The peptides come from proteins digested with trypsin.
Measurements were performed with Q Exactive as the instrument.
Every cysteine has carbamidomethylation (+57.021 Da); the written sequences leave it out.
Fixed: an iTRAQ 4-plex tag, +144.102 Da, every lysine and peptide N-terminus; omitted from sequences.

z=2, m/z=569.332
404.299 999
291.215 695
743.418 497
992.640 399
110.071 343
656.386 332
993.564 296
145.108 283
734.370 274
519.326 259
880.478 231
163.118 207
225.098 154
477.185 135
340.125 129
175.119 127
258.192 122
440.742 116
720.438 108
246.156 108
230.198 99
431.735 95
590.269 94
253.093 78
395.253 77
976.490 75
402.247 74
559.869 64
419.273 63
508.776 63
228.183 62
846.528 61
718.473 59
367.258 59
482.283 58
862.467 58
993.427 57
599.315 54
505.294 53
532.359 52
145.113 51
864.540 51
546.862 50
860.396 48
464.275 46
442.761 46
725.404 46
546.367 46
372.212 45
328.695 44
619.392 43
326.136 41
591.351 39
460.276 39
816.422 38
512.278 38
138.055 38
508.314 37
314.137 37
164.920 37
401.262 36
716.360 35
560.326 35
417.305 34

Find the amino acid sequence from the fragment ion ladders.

The precursor ion (m/z 569.332, charge 2+) has a neutral mass of 1136.649 Da.

We read the y series from the C-terminus, starting from water plus a proton (19.018):
y1 291.215: +272.197 = K(+144.10)
y2 404.299: +113.084 = L/I
y3 519.326: +115.027 = D
y4 656.386: +137.060 = H
y5 743.418: +87.032 = S
y6 880.478: +137.060 = H
Remainder from the last y ion to MH+: 257.18 = L/I with the terminal +144.10

b fragments, read from the N-terminus, starting with one proton (1.007):
b1 258.192: +257.185 = L/I with the terminal +144.10
b2 395.253: +137.061 = H
b3 482.283: +87.030 = S
b5 734.370: +252.087 = a gap, perhaps D + H
Taking water and the last b ion from MH+ leaves 385.28 = a gap, perhaps K(+144.10) + L/I

The peptide in the match is LHSHDIK, at 1136.655 Da by calculation. The steps do not tell L from I, so the letters chosen there are not shown by the ladders.

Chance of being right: 0.99
Peak assignments: 110.071 -> imm. H, 145.108 -> whole tag, 225.098 -> internal HS, 230.198 -> a(1), 253.093 -> internal HD, 258.192 -> b(1), 291.215 -> y(1), 328.695 -> y(4)++, 340.125 -> internal SHD, 367.258 -> a(2), 372.212 -> y(5)++, 395.253 -> b(2), 404.299 -> y(2), 431.735 -> y(6)-H2O++, 440.742 -> y(6)++, 464.275 -> b(3)-H2O, 477.185 -> internal HSHD, 482.283 -> b(3), 519.326 -> y(3), 560.326 -> precursor-H2O++, 656.386 -> y(4), 716.360 -> b(5)-H2O, 725.404 -> y(5)-H2O, 734.370 -> b(5), 743.418 -> y(5), 862.467 -> y(6)-H2O, 880.478 -> y(6)